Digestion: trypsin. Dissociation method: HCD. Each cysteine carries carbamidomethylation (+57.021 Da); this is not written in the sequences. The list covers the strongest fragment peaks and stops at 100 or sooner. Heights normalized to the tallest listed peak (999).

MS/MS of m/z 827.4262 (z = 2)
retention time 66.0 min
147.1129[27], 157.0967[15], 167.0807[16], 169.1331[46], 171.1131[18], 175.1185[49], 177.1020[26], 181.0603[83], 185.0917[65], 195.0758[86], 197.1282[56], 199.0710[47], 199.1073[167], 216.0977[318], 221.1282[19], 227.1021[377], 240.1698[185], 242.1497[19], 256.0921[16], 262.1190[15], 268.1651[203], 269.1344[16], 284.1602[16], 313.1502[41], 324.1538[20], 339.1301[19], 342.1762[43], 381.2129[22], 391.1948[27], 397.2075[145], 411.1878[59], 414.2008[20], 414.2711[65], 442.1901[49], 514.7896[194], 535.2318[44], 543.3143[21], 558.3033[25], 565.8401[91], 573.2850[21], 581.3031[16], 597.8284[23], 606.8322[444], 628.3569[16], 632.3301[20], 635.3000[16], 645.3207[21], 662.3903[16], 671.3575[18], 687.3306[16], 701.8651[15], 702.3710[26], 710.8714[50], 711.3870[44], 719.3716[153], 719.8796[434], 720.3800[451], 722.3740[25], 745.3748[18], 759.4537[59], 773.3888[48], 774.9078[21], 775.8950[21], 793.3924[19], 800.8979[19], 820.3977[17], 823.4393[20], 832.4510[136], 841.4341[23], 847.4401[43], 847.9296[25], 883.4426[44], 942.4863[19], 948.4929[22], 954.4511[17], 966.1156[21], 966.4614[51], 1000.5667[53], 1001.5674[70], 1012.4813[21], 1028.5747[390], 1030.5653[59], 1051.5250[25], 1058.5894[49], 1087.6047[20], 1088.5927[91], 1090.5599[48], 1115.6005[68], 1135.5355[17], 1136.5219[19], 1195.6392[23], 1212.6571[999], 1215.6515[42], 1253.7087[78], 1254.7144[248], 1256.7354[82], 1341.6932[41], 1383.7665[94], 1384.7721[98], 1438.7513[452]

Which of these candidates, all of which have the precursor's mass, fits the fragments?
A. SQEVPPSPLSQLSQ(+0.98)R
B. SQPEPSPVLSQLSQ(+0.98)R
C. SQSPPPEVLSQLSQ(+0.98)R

SQPEPSPVLSQLSQ(+0.98)R, option B.

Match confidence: high
Could also be: SQPEPSPVLSQ(+0.98)LSQR (very low)
Assigned peaks, taking the likeliest candidate: 175.1185 (y1+); 391.1948 (y3+); 632.3301 (y5+); 719.3716 (y6+); 832.4510 (y7+); 1028.5747 (y9+); 514.7896 (y9++); 1115.6005 (y10+); 558.3033 (y10++); 1212.6571 (y11+); 606.8322 (y11++); 1341.6932 (y12+); 671.3575 (y12++); 1438.7513 (y13+); 719.8796 (y13++); 216.0977 (b2+); 313.1502 (b3+); 442.1901 (b4+); 1195.6392 (y11-NH3+); 597.8284 (y11-H2O++); 710.8714 (y13-H2O++); 774.9078 (y14-H2O++); 199.0710 (b2-NH3+); 414.2008 (a4+); 157.0967 (int PS-CO); 167.0807 (int PS-H2O); 169.1331 (int PV-CO); 185.0917 (int PS); 197.1282 (int PV); 199.1073 (int PE-CO); 227.1021 (int PE); 242.1497 (int QL); 284.1602 (int SPV); 324.1538 (int PEP); 381.2129 (int PSPV); 411.1878 (int PEPS); 720.3800 (y13++ 13C)